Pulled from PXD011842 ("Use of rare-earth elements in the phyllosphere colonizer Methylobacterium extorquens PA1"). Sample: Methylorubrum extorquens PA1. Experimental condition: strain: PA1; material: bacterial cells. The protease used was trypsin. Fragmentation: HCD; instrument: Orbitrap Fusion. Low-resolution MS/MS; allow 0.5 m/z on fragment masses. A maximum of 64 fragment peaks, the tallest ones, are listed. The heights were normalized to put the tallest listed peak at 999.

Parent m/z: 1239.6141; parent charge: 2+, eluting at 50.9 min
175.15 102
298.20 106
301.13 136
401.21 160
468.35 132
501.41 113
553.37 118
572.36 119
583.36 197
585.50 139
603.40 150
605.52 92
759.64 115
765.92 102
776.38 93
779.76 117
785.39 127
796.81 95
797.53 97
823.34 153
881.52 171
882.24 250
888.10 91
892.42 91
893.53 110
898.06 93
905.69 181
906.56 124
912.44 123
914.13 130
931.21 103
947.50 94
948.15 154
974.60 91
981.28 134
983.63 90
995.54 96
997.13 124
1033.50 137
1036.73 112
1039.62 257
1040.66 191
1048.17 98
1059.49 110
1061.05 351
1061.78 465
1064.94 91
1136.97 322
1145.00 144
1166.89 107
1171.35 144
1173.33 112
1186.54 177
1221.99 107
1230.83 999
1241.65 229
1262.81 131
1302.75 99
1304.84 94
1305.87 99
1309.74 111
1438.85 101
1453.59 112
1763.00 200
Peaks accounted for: y4 (553.37), y6 (779.76), y7 (893.53), y9 (1061.78), y11 (1262.81), y15 (1763.00), y15(2+) (882.24), y17(2+) (997.13), y19(2+) (1061.05), b6 (585.50), b5-18 (468.35), a8 (785.39), y16(2+) or y8-17 (947.50), precursor-18(2+) (1230.83)
Likeliest peptide: EIDGAVMPQQFSNPANPEIHRK
Est. probability: 0.90
Close rivals: n/a
Modifications: none
Molecular formula: C107H168N32O34S
Calculated mass: 2477.2121 Da
Error: +0.6 ppm
Intensity explained: 34%
Backbone bonds with an ion: 9 of 21
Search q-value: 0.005
Order not shown by the fragments: E1-D3, G4-A5, P8-F11, S12-N13, P14-A15, P17-E18, I19-K22